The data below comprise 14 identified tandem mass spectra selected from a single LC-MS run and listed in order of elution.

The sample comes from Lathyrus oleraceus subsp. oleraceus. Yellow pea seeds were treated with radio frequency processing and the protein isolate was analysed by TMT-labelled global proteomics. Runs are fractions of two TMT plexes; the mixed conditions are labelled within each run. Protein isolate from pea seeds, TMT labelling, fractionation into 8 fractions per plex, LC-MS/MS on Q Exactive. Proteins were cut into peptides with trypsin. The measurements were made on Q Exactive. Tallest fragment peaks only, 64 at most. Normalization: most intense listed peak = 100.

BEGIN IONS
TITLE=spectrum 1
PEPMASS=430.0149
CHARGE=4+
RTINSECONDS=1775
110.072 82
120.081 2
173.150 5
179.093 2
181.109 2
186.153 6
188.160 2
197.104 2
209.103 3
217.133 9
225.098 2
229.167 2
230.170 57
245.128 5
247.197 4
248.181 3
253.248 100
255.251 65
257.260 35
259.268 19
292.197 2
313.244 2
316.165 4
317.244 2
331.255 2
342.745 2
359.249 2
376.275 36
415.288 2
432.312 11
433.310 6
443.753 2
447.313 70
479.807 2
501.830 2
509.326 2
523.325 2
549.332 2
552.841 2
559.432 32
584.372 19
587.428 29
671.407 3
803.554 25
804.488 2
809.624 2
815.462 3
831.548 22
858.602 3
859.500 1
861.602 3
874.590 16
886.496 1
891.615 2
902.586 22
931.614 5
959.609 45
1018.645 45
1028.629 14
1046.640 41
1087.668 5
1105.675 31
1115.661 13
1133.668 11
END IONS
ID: [TMT6plex]-K[TMT6plex]PFAGSSHAK[TMT6plex] (firm)
Measured neutral mass: 1716.030 Da
Ions assigned:
ion	m/z
y1 +K[TMT6plex]	376.275
y2 +A	447.313
y3 +H	584.372
y4 +S	671.407
y6 +GS	815.462
y7 +A	886.496
y7 2+	443.753
b1 +[TMT6plex]-K[TMT6plex]	587.428
b2 2+ +P	342.745
b3 +F	831.548
b4 +A	902.586
b5 +G	959.609
b6 +S	1046.640
b7 +S	1133.668
y1-NH3	359.249
b6-H2O	1028.629
b7-H2O	1115.661
a1	559.432
a3	803.554
a4	874.590
a5	931.614
a6	1018.645
a7	1105.675
internal HA-CO	181.109
internal SH-CO	197.104
internal HA	209.103
internal PF-CO	217.133
internal SH	225.098
internal PF	245.128
internal PFA	316.165
Imm-H	110.072
Imm-F	120.081
tag ion	230.170

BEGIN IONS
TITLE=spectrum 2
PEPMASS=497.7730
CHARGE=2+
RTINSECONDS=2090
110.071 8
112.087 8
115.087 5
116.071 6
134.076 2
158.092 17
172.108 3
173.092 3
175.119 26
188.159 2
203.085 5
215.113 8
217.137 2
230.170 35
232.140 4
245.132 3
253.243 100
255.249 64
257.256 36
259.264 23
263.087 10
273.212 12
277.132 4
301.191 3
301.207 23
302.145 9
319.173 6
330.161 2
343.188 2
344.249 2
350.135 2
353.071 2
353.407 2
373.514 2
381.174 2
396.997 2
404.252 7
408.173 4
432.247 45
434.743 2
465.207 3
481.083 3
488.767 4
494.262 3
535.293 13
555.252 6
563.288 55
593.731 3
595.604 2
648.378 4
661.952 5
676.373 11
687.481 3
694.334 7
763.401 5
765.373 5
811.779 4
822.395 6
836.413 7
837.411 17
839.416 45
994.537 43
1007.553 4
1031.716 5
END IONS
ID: [TMT6plex]-AMMISGR (firm)
Organism: Pisum sativum
Measured neutral mass: 993.531 Da
Ions assigned:
ion	m/z
y1 +R	175.119
y2 +G	232.140
y3 +S	319.173
y6 +MMI	694.334
b1 +[TMT6plex]-A	301.207
b2 +M	432.247
b3 +M	563.288
b4 +I	676.373
b5 +S	763.401
y1-NH3	158.092
y2-NH3	215.113
y3-NH3	302.145
a1	273.212
a2	404.252
a3	535.293
a4	648.378
prec-H2O 2+	488.767
prec	994.537
Imm-R-NH3	112.087
tag ion	230.170

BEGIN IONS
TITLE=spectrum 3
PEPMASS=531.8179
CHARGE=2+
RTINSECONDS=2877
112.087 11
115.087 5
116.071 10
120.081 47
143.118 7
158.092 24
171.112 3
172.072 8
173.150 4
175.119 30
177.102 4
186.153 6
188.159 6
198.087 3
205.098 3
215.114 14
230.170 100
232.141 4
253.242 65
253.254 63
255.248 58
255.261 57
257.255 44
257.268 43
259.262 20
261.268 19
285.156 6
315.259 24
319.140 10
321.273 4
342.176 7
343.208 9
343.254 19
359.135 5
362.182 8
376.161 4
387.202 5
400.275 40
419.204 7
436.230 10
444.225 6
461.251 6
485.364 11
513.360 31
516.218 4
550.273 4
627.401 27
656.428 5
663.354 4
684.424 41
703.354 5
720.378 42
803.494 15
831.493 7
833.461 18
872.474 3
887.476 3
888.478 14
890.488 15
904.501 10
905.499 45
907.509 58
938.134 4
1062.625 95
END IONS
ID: [TMT6plex]-IGINGFGR (firm)
Measured neutral mass: 1061.621 Da
Ions assigned:
ion	m/z
y1 +R	175.119
y2 +G	232.141
y4 +GF	436.230
y5 +N	550.273
y6 +I	663.354
y7 +G	720.378
b1 +[TMT6plex]-I	343.254
b2 +G	400.275
b3 +I	513.360
b4 +N	627.401
b5 +G	684.424
b6 +F	831.493
y1-NH3	158.092
y2-NH3	215.114
y3-NH3	362.182
y4-NH3	419.204
y7-NH3	703.354
a1	315.259
a3	485.364
a5	656.428
a6	803.494
prec	1062.625
internal GIN	285.156
internal NGF	319.140
internal GING	342.176
internal NGFG	376.161
Imm-R-NH3	112.087
Imm-F	120.081
tag ion	230.170

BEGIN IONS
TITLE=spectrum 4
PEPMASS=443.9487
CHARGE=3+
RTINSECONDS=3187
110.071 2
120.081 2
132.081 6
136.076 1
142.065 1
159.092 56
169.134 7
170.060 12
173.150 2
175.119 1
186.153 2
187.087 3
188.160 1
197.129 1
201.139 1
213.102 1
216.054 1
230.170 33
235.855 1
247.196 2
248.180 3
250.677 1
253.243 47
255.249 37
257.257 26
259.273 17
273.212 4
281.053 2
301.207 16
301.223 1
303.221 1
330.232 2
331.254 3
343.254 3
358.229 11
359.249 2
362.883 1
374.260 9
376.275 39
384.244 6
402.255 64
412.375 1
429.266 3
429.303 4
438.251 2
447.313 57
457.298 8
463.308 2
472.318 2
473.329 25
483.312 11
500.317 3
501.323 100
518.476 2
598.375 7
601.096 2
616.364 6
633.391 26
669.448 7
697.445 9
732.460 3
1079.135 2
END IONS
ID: [TMT6plex]-ATVPVWAK[TMT6plex] (firm)
Organism: Pisum sativum
Measured neutral mass: 1328.824 Da
Ions assigned:
ion	m/z
y1 +K[TMT6plex]	376.275
y2 +A	447.313
y3 +W	633.391
y4 +V	732.460
b1 +[TMT6plex]-A	301.207
b2 +T	402.255
b3 +V	501.323
b4 +P	598.375
b5 +V	697.445
y1-NH3	359.249
y2-H2O	429.303
y3-NH3	616.364
b2-H2O	384.244
b3-H2O	483.312
a1	273.212
a2	374.260
a3	473.329
a5	669.448
internal VP-CO	169.134
internal VP	197.129
Imm-W	159.092
tag ion	230.170

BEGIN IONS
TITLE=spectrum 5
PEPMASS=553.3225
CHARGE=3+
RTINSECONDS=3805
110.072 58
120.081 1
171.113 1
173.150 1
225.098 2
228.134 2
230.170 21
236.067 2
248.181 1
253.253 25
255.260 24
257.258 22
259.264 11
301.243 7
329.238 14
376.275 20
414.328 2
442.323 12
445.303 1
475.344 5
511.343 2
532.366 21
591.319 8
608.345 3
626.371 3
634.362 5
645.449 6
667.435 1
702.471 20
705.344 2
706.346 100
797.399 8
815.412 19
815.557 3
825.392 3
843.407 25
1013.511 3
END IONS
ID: [+229.1629]-VIC[+45.9877]DHLGLGVK[+229.1629] (good)
Organism: Pisum sativum
Measured neutral mass: 1656.946 Da
Ions assigned:
ion	m/z
y1 +K[+229.1629]	376.275
y2 +V	475.344
y3 +G	532.366
y4 +L	645.449
y5 +G	702.471
y6 +L	815.557
b1 +[+229.1629]-V	329.238
b2 +I	442.323
b3 +C[+45.9877]	591.319
b4 +D	706.346
b5 +H	843.407
b7 +LG	1013.511
b5-H2O	825.392
a1	301.243
a2	414.328
a5	815.412
internal LG	171.113
internal GLG	228.134
Imm-H	110.072
tag ion	230.170

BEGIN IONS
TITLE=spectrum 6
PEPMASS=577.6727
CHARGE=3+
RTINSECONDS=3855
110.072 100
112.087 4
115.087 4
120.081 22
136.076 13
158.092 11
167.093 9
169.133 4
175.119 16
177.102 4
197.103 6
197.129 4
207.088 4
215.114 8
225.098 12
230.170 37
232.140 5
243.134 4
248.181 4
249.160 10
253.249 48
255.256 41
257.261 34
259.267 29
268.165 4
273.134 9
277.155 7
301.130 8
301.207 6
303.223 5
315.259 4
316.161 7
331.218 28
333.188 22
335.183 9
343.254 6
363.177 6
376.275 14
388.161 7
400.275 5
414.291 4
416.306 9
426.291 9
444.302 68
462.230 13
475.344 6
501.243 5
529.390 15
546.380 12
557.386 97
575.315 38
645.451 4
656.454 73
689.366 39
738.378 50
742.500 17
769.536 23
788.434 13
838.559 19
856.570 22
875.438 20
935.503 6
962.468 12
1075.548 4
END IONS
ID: [TMT6plex]-TLIVLSHYLETGR (firm)
Organism: Pisum sativum
Measured neutral mass: 1729.996 Da
Ions assigned:
ion	m/z
y1 +R	175.119
y2 +G	232.140
y3 +T	333.188
y4 +E	462.230
y5 +L	575.315
y6 +Y	738.378
y7 +H	875.438
y8 +S	962.468
y9 +L	1075.548
b1 +[TMT6plex]-T	331.218
b2 +L	444.302
b3 +I	557.386
b4 +V	656.454
b5 +L	769.536
b6 +S	856.570
y1-NH3	158.092
y2-NH3	215.114
y3-NH3	316.161
b2-H2O	426.291
b6-H2O	838.559
a1	303.223
a2	416.306
a3	529.390
internal SH-CO	197.103
internal SH-H2O	207.088
internal SH	225.098
internal LE	243.134
internal YL-CO	249.160
internal HY-CO	273.134
internal YL	277.155
internal HY	301.130
internal SHY	388.161
internal LSHY	501.243
Imm-H	110.072
Imm-R-NH3	112.087
Imm-Y	136.076
tag ion	230.170

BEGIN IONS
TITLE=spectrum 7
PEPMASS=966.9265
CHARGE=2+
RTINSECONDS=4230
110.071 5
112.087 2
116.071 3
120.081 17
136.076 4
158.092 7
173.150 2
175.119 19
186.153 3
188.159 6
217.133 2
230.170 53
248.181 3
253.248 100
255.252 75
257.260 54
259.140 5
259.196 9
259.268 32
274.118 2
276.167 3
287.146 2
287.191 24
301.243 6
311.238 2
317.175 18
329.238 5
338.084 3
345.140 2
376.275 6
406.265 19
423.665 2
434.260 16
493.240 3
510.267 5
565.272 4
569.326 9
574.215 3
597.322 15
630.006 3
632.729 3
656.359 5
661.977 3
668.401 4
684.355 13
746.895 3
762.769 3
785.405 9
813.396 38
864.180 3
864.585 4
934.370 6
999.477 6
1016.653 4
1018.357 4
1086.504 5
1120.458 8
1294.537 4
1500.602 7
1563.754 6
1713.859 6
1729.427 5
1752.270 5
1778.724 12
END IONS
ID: [+229.1629]-GFYSEWSSC[+45.9877]TFSTR (good)
Organism: Pisum sativum
Measured neutral mass: 1931.838 Da
Ions assigned:
ion	m/z
y1 +R	175.119
y2 +T	276.167
y4 +FS	510.267
y8	934.370
y9 +W	1120.458
b1 +[+229.1629]-G	287.191
b2 +F	434.260
b3 +Y	597.322
b4 +S	684.355
b5 +E	813.396
b6 +W	999.477
b7 +S	1086.504
y1-NH3	158.092
y2-NH3	259.140
y4-NH3	493.240
a1	259.196
a2	406.265
a3	569.326
a4	656.359
a5	785.405
internal SC[+45.9877]T	338.084
Imm-R-NH3	112.087
Imm-F	120.081
Imm-Y	136.076
tag ion	230.170

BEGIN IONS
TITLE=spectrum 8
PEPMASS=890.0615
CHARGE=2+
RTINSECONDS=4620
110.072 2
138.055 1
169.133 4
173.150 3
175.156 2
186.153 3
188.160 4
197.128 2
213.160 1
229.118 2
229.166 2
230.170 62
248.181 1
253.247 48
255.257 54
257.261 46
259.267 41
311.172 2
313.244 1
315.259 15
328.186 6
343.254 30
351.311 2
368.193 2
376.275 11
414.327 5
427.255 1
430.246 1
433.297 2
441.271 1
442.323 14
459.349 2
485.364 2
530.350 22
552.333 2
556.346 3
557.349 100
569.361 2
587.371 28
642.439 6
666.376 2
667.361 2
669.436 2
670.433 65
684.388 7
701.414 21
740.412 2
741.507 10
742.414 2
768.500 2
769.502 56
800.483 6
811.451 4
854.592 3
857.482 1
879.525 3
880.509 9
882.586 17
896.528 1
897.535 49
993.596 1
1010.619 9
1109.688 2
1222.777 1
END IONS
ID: [TMT6plex]-LVDLVIPVNGPGK[TMT6plex] (firm)
Measured neutral mass: 1778.108 Da
Ions assigned:
ion	m/z
y1 +K[TMT6plex]	376.275
y2 +G	433.297
y3 +P	530.350
y4 +G	587.371
y5 +N	701.414
y6 +V	800.483
y7 +P	897.535
y8 +I	1010.619
y9 +V	1109.688
y10 +L	1222.777
b1 +[TMT6plex]-L	343.254
b2 +V	442.323
b3 +D	557.349
b4 +L	670.433
b5 +V	769.502
b6 +I	882.586
y4-H2O	569.361
y5-NH3	684.388
y7-NH3	880.509
y8-NH3	993.596
a1	315.259
a2	414.327
a4	642.439
a5	741.507
a6	854.592
internal PV-CO	169.133
internal PV	197.128
internal LV	213.160
internal DL	229.118
internal PVN	311.172
internal VDL	328.186
internal PVNG	368.193
internal VDLV	427.255
internal DLVI	441.271
tag ion	230.170

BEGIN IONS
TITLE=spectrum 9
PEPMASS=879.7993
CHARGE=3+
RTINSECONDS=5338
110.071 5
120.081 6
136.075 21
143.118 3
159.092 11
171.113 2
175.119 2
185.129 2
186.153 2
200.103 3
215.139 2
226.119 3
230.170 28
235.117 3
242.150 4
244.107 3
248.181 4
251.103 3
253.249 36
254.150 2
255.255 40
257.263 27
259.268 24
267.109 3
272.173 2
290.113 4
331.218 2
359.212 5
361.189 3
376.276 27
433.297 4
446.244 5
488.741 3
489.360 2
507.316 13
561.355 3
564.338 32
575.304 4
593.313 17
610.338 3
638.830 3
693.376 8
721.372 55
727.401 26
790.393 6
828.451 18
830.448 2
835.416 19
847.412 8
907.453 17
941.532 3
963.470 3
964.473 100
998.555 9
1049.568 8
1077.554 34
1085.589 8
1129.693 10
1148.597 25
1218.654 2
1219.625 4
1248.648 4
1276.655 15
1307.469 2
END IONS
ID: [TMT6plex]-ESFQWGLAAGLYSGLTYGMK[TMT6plex] (firm)
Organism: Pisum sativum
Measured neutral mass: 2636.376 Da
Ions assigned:
ion	m/z
y1 +K[TMT6plex]	376.276
y2 +M	507.316
y3 +G	564.338
y4 +Y	727.401
y5 +T	828.451
y6 +L	941.532
y7 +G	998.555
y8 +S	1085.589
y9 +Y	1248.648
b1 +[TMT6plex]-E	359.212
b2 +S	446.244
b3 +F	593.313
b4 +Q	721.372
b5 +W	907.453
b6 +G	964.473
b7 +L	1077.554
b8 +A	1148.597
b9 +A	1219.625
b10 +G	1276.655
b3-H2O	575.304
a1	331.218
a4	693.376
a7	1049.568
internal GL-CO	143.118
internal GL	171.113
internal LA	185.129
internal AAG	200.103
internal LT	215.139
internal GLA	242.150
internal WG	244.107
internal YS	251.103
Imm-F	120.081
Imm-Y	136.075
Imm-W	159.092
tag ion	230.170

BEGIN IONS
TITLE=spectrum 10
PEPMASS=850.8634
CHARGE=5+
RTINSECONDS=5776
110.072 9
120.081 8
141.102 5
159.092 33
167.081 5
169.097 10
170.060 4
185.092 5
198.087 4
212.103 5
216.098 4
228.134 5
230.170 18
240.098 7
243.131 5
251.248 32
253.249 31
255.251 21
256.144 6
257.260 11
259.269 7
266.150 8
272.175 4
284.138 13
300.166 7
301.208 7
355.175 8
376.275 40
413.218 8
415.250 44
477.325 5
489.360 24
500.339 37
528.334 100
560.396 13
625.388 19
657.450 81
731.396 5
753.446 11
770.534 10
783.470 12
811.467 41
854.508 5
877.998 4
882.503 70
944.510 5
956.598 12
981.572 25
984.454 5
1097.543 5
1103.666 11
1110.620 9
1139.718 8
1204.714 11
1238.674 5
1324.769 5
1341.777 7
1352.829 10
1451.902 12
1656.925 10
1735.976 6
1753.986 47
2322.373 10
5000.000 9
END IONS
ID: [TMT6plex]-ANIPWAVEQNSTTLEWLVQSPPAFHTFGELPAIK[TMT6plex] (firm)
Measured neutral mass: 4249.281 Da
Ions assigned:
ion	m/z
y1 +K[TMT6plex]	376.275
y2 +I	489.360
y3 +A	560.396
y4 +P	657.450
y5 +L	770.534
y7 +GE	956.598
y8 +F	1103.666
y9 +T	1204.714
y10 +H	1341.777
y13 +PAF	1656.925
y14 +P	1753.986
b1 +[TMT6plex]-A	301.208
b2 +N	415.250
b3 +I	528.334
b4 +P	625.388
b5 +W	811.467
b6 +A	882.503
b7 +V	981.572
b8 +E	1110.620
b9 +Q	1238.674
y14-H2O	1735.976
a3	500.339
a5	783.470
a6	854.508
internal PA-CO	141.102
internal SP-H2O	167.081
internal PA	169.097
internal SP	185.092
internal QS-H2O	198.087
internal QS	216.098
internal NI	228.134
internal PW-CO	256.144
internal PPA	266.150
internal PW	284.138
internal PWA	355.175
internal PPAF	413.218
Imm-H	110.072
Imm-F	120.081
Imm-W	159.092
tag ion	230.170

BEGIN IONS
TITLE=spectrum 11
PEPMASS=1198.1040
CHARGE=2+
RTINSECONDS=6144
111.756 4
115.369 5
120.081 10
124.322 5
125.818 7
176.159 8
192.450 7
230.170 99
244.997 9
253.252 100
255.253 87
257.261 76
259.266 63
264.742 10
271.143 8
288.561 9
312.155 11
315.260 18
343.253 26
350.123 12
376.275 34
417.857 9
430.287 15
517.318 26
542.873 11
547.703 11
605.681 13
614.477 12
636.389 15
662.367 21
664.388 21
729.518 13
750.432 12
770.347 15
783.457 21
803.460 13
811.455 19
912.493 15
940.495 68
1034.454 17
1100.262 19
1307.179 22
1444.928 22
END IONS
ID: [+229.1629]-LSSFFEILTTC[+45.9877]TDGNDK[+229.1629] (good)
Organism: Pisum sativum
Measured neutral mass: 2394.193 Da
Ions assigned:
ion	m/z
y1 +K[+229.1629]	376.275
y4 +GND	662.367
b1 +[+229.1629]-L	343.253
b2 +S	430.287
b3 +S	517.318
b4 +F	664.388
b5 +F	811.455
b6 +E	940.495
a1	315.260
a4	636.389
a5	783.457
Imm-F	120.081
tag ion	230.170

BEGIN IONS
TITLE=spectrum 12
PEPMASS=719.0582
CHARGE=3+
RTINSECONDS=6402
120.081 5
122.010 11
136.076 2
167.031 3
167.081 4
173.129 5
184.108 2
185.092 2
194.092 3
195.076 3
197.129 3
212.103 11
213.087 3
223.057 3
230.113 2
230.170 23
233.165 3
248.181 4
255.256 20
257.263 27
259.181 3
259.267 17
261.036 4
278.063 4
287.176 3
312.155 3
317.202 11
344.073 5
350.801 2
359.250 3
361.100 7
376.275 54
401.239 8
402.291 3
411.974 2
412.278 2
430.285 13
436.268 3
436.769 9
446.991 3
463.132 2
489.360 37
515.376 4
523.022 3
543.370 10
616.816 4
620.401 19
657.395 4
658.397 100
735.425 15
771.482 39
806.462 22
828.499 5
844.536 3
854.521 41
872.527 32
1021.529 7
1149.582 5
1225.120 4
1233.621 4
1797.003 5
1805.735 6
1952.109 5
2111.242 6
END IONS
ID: [+229.1629]-SLLDLTC[+45.9877]QTVADMIK[+229.1629] (good)
Organism: Pisum sativum
Measured neutral mass: 2154.153 Da
Ions assigned:
ion	m/z
y1 +K[+229.1629]	376.275
y2 +I	489.360
y3 +M	620.401
y4 +D	735.425
y5 +A	806.462
b1 +[+229.1629]-S	317.202
b2 +L	430.285
b3 +L	543.370
b4 +D	658.397
b5 +L	771.482
b6 +T	872.527
b7 +C[+45.9877]	1021.529
b8 +Q	1149.582
y1-NH3	359.250
b2-H2O	412.278
b6-H2O	854.521
a2	402.291
a3	515.376
a6	844.536
internal QT-H2O	212.103
internal QT	230.113
internal C[+45.9877]Q	278.063
tag ion	230.170

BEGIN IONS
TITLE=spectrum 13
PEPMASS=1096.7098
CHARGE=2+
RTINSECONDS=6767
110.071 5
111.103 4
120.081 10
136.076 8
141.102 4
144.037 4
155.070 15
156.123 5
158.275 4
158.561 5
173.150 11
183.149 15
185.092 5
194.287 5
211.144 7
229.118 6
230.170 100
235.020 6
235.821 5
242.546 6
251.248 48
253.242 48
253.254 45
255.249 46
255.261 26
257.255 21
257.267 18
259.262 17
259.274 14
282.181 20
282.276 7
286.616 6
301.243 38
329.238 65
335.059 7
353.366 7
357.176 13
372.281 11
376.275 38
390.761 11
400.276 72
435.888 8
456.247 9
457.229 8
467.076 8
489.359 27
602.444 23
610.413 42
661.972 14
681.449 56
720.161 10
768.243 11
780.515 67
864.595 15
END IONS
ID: [TMT6plex]-VAPLAVLQDLEVLLLK[TMT6plex] (firm)
Organism: Pisum sativum
Measured neutral mass: 2191.405 Da
Ions assigned:
ion	m/z
y1 +K[TMT6plex]	376.275
y2 +L	489.359
y3 +L	602.444
b1 +[TMT6plex]-V	329.238
b2 +A	400.276
b4 +PL	610.413
b5 +A	681.449
b6 +V	780.515
a1	301.243
a2	372.281
internal APL	282.181
internal LQD	357.176
internal VLQD	456.247
internal DLEV	457.229
tag ion	230.170

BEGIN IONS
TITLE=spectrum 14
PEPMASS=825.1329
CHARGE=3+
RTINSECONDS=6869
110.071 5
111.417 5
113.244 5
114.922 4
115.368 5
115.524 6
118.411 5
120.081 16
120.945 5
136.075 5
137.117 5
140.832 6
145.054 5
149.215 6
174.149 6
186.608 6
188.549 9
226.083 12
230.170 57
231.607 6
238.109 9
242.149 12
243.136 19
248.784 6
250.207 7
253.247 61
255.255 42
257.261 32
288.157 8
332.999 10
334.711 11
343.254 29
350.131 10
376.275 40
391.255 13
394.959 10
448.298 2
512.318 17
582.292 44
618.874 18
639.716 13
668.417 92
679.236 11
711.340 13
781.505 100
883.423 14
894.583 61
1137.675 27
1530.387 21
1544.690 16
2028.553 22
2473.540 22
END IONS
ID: [+229.1629]-LPIDILENVIQLATEGC[+45.9877]K[+229.1629] (good)
Organism: Pisum sativum
Measured neutral mass: 2472.377 Da
Ions assigned:
ion	m/z
y1 +K[+229.1629]	376.275
y3 +GC[+45.9877]	582.292
y4 +E	711.340
y6 +AT	883.423
b1 +[+229.1629]-L	343.254
b4 +PID	668.417
b5 +I	781.505
b6 +L	894.583
b8 +EN	1137.675
internal IQ	242.149
tag ion	230.170